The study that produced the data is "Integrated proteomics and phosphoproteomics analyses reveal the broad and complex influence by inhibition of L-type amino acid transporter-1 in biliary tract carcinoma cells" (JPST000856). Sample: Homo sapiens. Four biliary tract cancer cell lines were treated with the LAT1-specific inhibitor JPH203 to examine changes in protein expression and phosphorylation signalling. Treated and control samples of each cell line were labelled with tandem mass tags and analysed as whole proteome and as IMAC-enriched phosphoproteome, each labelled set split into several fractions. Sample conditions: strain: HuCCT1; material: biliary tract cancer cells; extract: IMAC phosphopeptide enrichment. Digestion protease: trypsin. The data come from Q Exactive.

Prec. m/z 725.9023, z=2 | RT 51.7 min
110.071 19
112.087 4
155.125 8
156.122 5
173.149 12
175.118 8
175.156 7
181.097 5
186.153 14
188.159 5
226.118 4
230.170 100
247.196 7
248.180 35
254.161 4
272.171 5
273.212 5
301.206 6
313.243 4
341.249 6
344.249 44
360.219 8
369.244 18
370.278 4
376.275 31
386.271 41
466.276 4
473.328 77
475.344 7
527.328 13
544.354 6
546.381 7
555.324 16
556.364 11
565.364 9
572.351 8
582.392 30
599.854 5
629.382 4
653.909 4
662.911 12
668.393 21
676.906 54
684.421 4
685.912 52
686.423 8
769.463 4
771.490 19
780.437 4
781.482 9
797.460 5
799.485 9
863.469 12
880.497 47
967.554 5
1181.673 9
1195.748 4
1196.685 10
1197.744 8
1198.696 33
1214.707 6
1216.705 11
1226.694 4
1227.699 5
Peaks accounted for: R-NH3 immonium 112.087 | whole tag 230.170 | y1 376.275 | b1 386.271 | y2 473.328 | a2 544.354 | b2-NH3 555.324 | y3-H3PO4 556.364 | b2 572.351 | y4-H3PO4 684.421 | a4 769.463 | b4-NH3 780.437 | y5-H3PO4 781.482 | b4 797.460 | b5-H3PO4 880.497 | y6-H3PO4 967.554
Sequences that fit:
1) (+229.16)-RWPQT(+79.97)PK(+229.16)	99%
Error: +0.1 ppm
Backbone bonds with an ion: 5 of 6
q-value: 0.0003
Organism: Homo sapiens
Measured neutral mass: 1449.790 Da